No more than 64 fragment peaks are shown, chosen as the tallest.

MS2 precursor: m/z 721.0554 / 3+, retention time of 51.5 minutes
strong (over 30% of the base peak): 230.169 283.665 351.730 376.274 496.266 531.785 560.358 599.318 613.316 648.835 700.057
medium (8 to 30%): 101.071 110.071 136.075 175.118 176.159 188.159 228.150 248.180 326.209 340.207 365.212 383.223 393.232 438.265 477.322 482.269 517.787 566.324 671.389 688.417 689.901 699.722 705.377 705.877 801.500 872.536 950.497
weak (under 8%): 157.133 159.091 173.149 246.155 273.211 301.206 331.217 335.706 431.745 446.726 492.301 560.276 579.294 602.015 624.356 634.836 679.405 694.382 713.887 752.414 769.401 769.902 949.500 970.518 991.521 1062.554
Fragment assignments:
m/z 101.07: imm(Q)
m/z 136.08: imm(Y)
m/z 230.17: intact tag
m/z 351.73: b2^2+
m/z 376.27: y1
m/z 431.75: b3^2+
m/z 477.32: y2
m/z 496.27: b4^2+
m/z 531.79: b5^2+
m/z 560.36: y3-CH4SO
m/z 613.32: b6^2+
m/z 624.36: y3
m/z 648.84: b7^2+
m/z 688.42: y4-CH4SO
m/z 699.72: prec-CH4SO^3+
m/z 700.06: prec-CH4SO^3+ isotope
m/z 705.38: b8^2+
m/z 705.88: b8^2+ isotope
m/z 752.41: y4
m/z 769.40: b9^2+
m/z 769.90: b9^2+ isotope
m/z 801.50: y5-CH4SO
m/z 872.54: y6-CH4SO
m/z 991.52: b4
m/z 1062.55: b5
Best candidate: [+229.1629]-K[+229.1629]DC[+57.0215]EAYALQM[+15.9949]TK[+229.1629] (prob. 99%)
Mods: a TMT 6/10/11-plex tag on the N-terminus, a TMT 6/10/11-plex tag on K1, carbamidomethylation on C3, oxidation on M10 and a TMT 6/10/11-plex tag on K12
Chemical formula: C85[13C]12H160N19[15N]3O28S2
Calculated mass: 2160.1527 Da
Intensity explained: 56%
Bond coverage: 10 of 11
Measured neutral mass: 2160.144 Da
Order not shown by the fragments: K1-D2

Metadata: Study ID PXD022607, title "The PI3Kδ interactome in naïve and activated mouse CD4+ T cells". The sample was taken from Mus musculus. Recorded for this sample: material: CD4+ T cell blasts; extract: streptavidin affinity purification; mixed: p110δ-AviTag vs control pull-down, unstimulated vs TCR-stimulated. The proteins had been digested by trypsin. Peptides were fragmented with HCD and the spectra were recorded on Q Exactive Plus.